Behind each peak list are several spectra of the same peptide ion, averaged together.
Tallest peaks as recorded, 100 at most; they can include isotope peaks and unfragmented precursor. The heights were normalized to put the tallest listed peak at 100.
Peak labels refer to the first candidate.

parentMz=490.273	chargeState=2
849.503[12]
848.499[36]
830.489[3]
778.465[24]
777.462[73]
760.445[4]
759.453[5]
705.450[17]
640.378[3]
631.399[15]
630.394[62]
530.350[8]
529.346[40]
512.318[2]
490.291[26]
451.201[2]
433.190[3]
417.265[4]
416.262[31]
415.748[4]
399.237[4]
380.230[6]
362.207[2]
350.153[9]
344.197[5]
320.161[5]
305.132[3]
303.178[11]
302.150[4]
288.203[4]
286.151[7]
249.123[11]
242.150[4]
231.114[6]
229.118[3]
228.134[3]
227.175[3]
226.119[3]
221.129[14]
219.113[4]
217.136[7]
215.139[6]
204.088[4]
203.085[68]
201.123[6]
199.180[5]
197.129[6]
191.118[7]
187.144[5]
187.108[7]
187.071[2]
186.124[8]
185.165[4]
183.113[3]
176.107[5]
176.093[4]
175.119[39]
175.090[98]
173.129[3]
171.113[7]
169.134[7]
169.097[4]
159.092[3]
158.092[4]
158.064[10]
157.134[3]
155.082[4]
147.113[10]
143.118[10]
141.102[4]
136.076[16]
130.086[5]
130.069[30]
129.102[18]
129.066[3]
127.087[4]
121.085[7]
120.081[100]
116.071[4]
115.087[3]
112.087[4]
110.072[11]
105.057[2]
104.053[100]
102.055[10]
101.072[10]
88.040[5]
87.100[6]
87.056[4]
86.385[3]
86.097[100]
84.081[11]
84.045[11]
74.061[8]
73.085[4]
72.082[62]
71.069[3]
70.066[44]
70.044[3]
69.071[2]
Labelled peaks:
- imm. T, 74.061
- imm. Q-17, 84.045
- imm. L/I, 86.097
- imm. L/I iso1, 87.100
- imm. Q, 101.072
- imm. M, 104.053
- imm. M iso1, 105.057
- imm. R-17, 112.087
- imm. F, 120.081
- imm. F iso1, 121.085
- y1-17, 158.092
- a2, 175.090
- y1, 175.119
- a2 iso1, 176.093
- int TL-28, 187.144
- int AF-28, 191.118
- int TL-18, 197.129
- int LL-28, 199.180
- b2, 203.085
- b2 iso1, 204.088
- int TL, 215.139
- int AF, 219.113
- int FT-28, 221.129
- int LL, 227.175
- int FT-18, 231.114
- int LQ, 242.150
- int FT, 249.123
- y2-17, 286.151
- int AFT-18, 302.150
- y2, 303.178
- int AFT, 320.161
- int FTL-18, 344.197
- b3, 350.153
- int FTL, 362.207
- y6-18^2, 380.230
- y3-17, 399.237
- y7-18^2, 415.748
- y3, 416.262
- y3 iso1, 417.265
- b4-18, 433.190
- b4, 451.201
- y4-17, 512.318
- y4, 529.346
- y4 iso1, 530.350
- y5, 630.394
- y5 iso1, 631.399
- y6-18, 759.453
- y6-18 iso1, 760.445
- y6, 777.462
- y6 iso1, 778.465
- y7-18, 830.489
- y7, 848.499
- y7 iso1, 849.503
Candidate: MAFTLLQR
Confidence: near certain, 99%
Mods: none | Chemical formula: C44H74N12O11S | Calculated monoisotopic mass: 978.5321 Da | Source protein: Recombination protein RecR (recR, P0A7H6) | Protein positions: 28-35 | Species: Escherichia coli | Residues the ladder does not order: none

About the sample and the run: The sample is from Escherichia coli. The peptide ions were fragmented by HCD.